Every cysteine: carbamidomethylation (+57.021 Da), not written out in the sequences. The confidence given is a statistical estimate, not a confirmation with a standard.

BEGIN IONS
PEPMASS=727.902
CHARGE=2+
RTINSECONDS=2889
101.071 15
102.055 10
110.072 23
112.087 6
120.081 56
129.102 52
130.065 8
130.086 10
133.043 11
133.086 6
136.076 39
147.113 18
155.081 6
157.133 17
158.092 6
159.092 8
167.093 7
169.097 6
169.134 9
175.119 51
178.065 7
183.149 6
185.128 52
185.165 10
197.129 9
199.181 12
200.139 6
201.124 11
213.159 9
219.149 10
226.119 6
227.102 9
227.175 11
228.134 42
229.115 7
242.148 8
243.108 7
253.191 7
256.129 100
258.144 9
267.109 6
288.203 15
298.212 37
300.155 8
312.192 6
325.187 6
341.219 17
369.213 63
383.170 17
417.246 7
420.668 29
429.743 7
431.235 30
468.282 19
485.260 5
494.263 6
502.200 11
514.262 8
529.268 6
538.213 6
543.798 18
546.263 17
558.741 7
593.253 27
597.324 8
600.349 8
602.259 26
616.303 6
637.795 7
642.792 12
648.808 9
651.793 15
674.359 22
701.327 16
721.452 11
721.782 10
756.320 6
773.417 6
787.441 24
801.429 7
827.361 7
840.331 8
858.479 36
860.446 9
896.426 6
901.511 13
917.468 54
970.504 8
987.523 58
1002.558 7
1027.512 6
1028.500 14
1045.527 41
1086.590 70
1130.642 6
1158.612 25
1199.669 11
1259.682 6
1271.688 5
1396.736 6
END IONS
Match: [Acetyl]-NVIVEALKDQQR
Match confidence: high
Could also be: -
Mods: acetylation on the N-terminus
Calculated monoisotopic mass: 1453.7889 Da
Bonds covered: 9 of 11
Assigned peaks: 101.071 (imm. Q), 102.055 (imm. E), 112.087 (imm. R-NH3), 158.092 (y1-NH3), 175.119 (y1), 228.134 (a2), 256.129 (b2), 300.155 (VEA internal), 341.219 (a3), 369.213 (b3), 429.743 (y7(2+)), 431.235 (y3), 468.282 (b4), 485.260 (y8-H2O(2+)), 494.263 (y8(2+)), 543.798 (y9(2+)), 546.263 (y4), 597.324 (b5), 674.359 (y5), 787.441 (y6), 858.479 (y7), 970.504 (y8-NH3), 987.523 (y8), 1086.590 (y9), 1199.669 (y10)

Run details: Source species: Homo sapiens. The sample: strain: primary adipose-derived stem cells; medium: StemPro E8 serum- and albumin-free medium; time: 24 h preconditioning; method: nanoUPLC C18 reversed phase, Q Exactive Plus, positive mode, label-free. Fragmentation used: HCD.